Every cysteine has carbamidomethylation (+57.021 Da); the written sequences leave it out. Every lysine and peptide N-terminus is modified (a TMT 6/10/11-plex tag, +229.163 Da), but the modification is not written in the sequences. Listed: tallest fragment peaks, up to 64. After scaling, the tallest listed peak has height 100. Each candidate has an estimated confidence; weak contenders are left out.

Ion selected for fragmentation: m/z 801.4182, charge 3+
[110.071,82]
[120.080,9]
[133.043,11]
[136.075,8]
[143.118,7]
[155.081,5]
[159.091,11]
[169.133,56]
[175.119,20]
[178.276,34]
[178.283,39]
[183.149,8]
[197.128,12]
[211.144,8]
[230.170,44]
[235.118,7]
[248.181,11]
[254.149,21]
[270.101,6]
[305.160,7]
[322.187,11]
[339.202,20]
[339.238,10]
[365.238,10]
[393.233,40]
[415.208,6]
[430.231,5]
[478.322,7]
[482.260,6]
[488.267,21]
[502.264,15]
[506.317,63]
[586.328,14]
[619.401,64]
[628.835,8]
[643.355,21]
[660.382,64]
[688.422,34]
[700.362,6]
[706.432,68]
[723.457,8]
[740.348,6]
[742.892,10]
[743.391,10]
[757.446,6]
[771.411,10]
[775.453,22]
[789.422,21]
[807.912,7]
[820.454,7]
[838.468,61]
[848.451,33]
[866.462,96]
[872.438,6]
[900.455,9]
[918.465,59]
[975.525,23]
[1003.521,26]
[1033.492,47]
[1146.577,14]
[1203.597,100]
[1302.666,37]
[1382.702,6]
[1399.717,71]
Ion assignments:
175.119 y1+
322.187 y2+
660.382 y5+
789.422 y6+
918.465 y7+
1033.492 y8+
1146.577 y9+
1203.597 y10+
1302.666 y11+
1399.717 y12+
700.362 y12++
393.233 b1+
506.317 b2+
619.401 b3+
706.432 b4+
866.462 b5+
1003.521 b6+
502.264 b6++
628.835 b9++
742.892 b11++
305.160 y2-NH3+
643.355 y5-NH3+
771.411 y6-H2O+
900.455 y7-H2O+
1382.702 y12-NH3+
688.422 b4-H2O+
848.451 b5-H2O+
365.238 a1+
478.322 a2+
838.468 a5+
975.525 a6+
169.133 int. PV-CO
183.149 int. PL-CO
197.128 int. PV
211.144 int. PL
235.118 int. HP
254.149 int. PVG
339.202 int. PLQ
482.260 int. PVGID
110.071 imm(H)
120.080 imm(F)
133.043 imm(C(cam))
136.075 imm(Y)
230.170 tag ion
743.391 b11++ 13C
Sequence: YIISCHPVGIDEEPLQFR 0.99
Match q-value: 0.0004
Neutral mass: 2401.233 Da
Specificity: one end was not made by the enzyme
Residues whose order the peaks leave open: P14-Q16

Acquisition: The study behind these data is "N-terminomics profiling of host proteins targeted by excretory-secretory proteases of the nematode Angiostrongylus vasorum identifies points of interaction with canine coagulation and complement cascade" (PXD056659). Species in the dataset: Canis lupus familiaris and Angiostrongylus vasorum. Sample conditions: material: plasma (citrate); health: healthy; tmt channels: Angiostrongylus vasorum ESP-treated and PBS control, 5 dogs each; extract: post-polymer N-terminal peptides (TAILS). The protein sample was treated with trypsin for digestion. The instrument in this experiment was Orbitrap Fusion Lumos; ions were fragmented by HCD.